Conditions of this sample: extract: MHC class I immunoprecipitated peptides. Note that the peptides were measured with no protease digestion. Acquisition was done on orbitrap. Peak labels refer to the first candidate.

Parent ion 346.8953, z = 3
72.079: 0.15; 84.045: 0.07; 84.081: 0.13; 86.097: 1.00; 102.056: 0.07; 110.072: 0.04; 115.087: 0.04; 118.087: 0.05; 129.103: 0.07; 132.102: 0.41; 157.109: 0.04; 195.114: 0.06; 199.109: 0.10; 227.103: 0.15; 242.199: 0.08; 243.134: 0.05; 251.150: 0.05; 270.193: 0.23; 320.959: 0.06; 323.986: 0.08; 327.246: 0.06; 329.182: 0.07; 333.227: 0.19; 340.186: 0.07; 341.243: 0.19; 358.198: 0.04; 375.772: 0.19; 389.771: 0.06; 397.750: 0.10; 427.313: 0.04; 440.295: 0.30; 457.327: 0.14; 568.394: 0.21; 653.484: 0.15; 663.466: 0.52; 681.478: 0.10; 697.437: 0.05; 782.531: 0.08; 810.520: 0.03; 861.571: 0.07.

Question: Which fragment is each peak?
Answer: 84.045 is E-H2O immonium, 84.081 is K-NH3 immonium, 86.097 is L/I immonium, 102.056 is E immonium, 132.102 is y(1), 199.109 is internal PE-CO, 227.103 is internal PE, 242.199 is a(2), 243.134 is y(2)-H2O, 270.193 is b(2), 340.186 is y(3)-H2O, 341.243 is b(6)²⁺, 358.198 is y(3), 389.771 is b(7)²⁺, 440.295 is b(4), 568.394 is b(5), 653.484 is a(6), 663.466 is b(6)-H2O, 681.478 is b(6)

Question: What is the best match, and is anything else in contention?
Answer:
- RLLGKLPEL, probability 0.99

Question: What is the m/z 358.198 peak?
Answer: The peak at m/z 358.198 is assigned to y(3), which represents the last 3 residues (PEL), charge 1+.